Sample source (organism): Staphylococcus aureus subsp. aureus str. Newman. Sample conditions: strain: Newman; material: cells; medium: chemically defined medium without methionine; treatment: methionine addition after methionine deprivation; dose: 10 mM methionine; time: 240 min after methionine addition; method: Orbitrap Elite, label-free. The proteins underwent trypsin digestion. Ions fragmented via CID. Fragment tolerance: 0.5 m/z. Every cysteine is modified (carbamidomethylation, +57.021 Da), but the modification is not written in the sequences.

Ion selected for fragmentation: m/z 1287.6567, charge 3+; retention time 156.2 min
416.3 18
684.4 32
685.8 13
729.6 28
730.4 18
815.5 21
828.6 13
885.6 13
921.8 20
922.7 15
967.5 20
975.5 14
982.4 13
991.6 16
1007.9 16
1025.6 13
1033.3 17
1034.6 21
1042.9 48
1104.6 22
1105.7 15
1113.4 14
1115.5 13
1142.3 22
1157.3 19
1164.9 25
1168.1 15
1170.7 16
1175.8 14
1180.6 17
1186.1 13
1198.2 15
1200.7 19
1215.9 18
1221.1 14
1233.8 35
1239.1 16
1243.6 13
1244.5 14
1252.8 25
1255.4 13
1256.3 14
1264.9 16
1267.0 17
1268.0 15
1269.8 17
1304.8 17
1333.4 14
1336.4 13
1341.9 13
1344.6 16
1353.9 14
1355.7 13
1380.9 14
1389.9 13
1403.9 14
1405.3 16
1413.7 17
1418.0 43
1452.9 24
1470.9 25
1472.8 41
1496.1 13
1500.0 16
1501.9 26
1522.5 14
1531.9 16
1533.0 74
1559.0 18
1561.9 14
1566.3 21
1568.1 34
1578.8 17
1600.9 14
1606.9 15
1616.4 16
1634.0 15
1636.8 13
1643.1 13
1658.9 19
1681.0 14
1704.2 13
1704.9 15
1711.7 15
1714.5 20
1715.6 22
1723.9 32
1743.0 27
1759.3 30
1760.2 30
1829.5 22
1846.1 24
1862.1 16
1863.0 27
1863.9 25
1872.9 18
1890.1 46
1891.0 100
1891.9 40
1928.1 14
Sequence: NEGFQELVKEIANQVLDTKAETVEALMETTLPN(+0.98)GK
Probability correct: 0.70
Fragment ions:
y4: 416.3
y18²⁺: 967.5
y27³⁺: 982.4
y9: 991.6
y10: 1104.6
y10+i: 1105.7
y12: 1304.8
y25²⁺: 1344.6
b13 or y27²⁺: 1472.8
y28²⁺: 1522.5
y29²⁺: 1578.8
b14: 1600.9
b29²⁺: 1616.4
y15: 1634.0
y16: 1704.9
b31-H2O²⁺: 1714.5
b33²⁺: 1829.5
b17: 1928.1